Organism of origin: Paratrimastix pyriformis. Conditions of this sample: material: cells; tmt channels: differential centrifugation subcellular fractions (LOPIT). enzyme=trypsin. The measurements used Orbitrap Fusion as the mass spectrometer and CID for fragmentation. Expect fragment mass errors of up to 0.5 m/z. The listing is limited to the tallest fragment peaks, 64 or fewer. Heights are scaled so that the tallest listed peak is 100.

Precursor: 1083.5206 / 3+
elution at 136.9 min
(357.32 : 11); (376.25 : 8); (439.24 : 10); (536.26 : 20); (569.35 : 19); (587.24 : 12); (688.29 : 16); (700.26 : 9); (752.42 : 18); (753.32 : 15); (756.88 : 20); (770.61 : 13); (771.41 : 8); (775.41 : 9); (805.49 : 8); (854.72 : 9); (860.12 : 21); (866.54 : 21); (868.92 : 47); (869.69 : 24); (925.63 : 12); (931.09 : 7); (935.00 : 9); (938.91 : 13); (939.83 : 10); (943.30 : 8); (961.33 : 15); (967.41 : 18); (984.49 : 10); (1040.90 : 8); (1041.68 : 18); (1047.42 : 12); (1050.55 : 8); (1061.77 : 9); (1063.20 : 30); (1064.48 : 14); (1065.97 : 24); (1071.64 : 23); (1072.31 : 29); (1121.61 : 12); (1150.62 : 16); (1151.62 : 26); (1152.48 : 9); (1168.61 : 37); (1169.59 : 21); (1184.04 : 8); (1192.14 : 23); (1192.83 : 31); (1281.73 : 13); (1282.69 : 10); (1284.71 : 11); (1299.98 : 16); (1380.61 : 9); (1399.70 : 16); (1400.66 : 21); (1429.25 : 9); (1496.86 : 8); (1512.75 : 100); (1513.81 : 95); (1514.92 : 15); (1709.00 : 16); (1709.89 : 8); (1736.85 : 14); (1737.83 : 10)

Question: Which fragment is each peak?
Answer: b11 (1512.75), b11 M+1 (1513.81), y13^2+ (868.92), y8 (1168.61), y8-NH3 (1151.62), b19^2+ (1192.14), y13-H2O^2+ (860.12), y5 (866.54), y8 M+1 (1169.59), y2 (536.26), b4-H2O (569.35), y4 (752.42), y6 (967.41), b10 (1399.70), b13 (1709.00), b5 (688.29), y8-H2O (1150.62), b21^2+ (1299.98), y16^2+ or y7-NH3 (1064.48), y13 (1736.85), y9 (1281.73), b8 (1121.61), b4 (587.24), y14^2+ (925.63), b9 (1284.71), y9 M+1 (1282.69), y13 M+1 (1737.83), b15^2+ (984.49), y10 (1380.61), b6 (775.41), y8-NH3 M+1 (1152.48), b14^2+ (935.00), b13 M+1 (1709.89), b12^2+ (805.49), y1 (376.25)

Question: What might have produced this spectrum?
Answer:
#1 (+229.16)-GQTATSWC(+57.02)YDLPVC(+57.02)VLSNTNTDC(+57.02)K(+229.16) (0.99)

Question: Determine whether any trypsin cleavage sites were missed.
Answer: No site was missed.